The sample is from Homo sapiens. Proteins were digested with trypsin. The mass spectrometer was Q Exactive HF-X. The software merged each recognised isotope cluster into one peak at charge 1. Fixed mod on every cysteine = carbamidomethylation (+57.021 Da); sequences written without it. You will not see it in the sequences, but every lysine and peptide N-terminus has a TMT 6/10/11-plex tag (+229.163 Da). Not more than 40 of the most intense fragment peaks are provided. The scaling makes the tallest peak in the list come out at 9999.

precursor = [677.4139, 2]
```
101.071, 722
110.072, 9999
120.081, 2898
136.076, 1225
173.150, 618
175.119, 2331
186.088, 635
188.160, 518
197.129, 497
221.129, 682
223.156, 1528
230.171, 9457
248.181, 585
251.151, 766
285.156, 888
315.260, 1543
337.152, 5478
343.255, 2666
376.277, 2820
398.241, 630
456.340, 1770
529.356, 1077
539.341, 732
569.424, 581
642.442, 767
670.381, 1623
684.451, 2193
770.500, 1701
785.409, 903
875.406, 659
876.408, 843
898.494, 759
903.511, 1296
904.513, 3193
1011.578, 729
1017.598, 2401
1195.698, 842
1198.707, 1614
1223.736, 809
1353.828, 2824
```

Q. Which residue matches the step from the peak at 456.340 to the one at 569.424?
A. Between the peaks lies a gap of 113.084, matching leucine or isoleucine (L/I), for which the residue mass is 113.084.

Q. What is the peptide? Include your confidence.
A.
1. LLLDMYK, probability 99%

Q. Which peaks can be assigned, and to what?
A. 136.076 [imm Y], 230.171 [whole tag], 315.260 [a1], 343.255 [b1], 376.277 [y1], 456.340 [b2], 539.341 [y2], 569.424 [b3], 670.381 [y3], 684.451 [b4], 785.409 [y4], 898.494 [y5], 1011.578 [y6], 1353.828 [parent]

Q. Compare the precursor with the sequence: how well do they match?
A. Taking 677.4144 as the calculated m/z, the error equals -0.8 ppm.

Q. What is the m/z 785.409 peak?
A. You are looking at y4 at m/z 785.409, which corresponds to the last 4 residues (DMYK), charge 1+.

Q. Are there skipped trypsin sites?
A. Count: 0.

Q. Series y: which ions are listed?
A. y1, y2, y3, y4, y5 and y6.